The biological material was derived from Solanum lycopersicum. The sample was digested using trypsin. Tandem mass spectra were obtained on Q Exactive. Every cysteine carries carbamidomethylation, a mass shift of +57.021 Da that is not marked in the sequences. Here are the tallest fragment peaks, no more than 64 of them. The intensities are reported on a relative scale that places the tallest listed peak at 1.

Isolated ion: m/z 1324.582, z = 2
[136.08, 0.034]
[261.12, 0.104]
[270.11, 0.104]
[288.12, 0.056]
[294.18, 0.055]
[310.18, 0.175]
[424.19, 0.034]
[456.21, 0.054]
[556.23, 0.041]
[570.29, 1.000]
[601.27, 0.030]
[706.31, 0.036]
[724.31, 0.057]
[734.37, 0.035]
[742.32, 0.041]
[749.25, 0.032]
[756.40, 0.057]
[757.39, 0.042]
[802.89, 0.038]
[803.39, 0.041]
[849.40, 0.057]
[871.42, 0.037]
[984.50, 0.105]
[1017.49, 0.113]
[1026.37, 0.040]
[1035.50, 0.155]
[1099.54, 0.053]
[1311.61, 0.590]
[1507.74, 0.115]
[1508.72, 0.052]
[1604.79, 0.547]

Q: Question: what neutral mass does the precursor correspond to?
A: The neutral mass is 2647.149 Da, from (m/z − 1.00728) × 2.

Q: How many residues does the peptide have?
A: 23 residues.

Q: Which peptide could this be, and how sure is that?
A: {"GTEVSYSCCPPVPDDIDSVPYYK": "firm"}

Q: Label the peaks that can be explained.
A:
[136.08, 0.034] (Imm-Y)
[261.12, 0.104] (internal PY)
[270.11, 0.104] (b3-H2O)
[288.12, 0.056] (b3)
[294.18, 0.055] (internal PPV)
[310.18, 0.175] (y2)
[424.19, 0.034] (internal PYY)
[456.21, 0.054] (b5-H2O)
[556.23, 0.041] (internal PDDID)
[570.29, 1.000] (y4)
[601.27, 0.030] (unassigned)
[706.31, 0.036] (b7-H2O)
[724.31, 0.057] (b7)
[734.37, 0.035] (unassigned)
[742.32, 0.041] (unassigned)
[749.25, 0.032] (unassigned)
[756.40, 0.057] (y6)
[757.39, 0.042] (unassigned)
[802.89, 0.038] (y14²⁺)
[803.39, 0.041] (y14²⁺+i)
[849.40, 0.057] (unassigned)
[871.42, 0.037] (y7)
[984.50, 0.105] (y8)
[1017.49, 0.113] (unassigned)
[1026.37, 0.040] (b9-H2O)
[1035.50, 0.155] (unassigned)
[1099.54, 0.053] (y9)
[1311.61, 0.590] (y11)
[1507.74, 0.115] (y13)
[1508.72, 0.052] (unassigned)
[1604.79, 0.547] (y14)

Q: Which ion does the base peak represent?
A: The annotation at m/z 570.29 is y4, which stands for the last 4 residues (PYYK), charge 1+.

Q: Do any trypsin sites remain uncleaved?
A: No.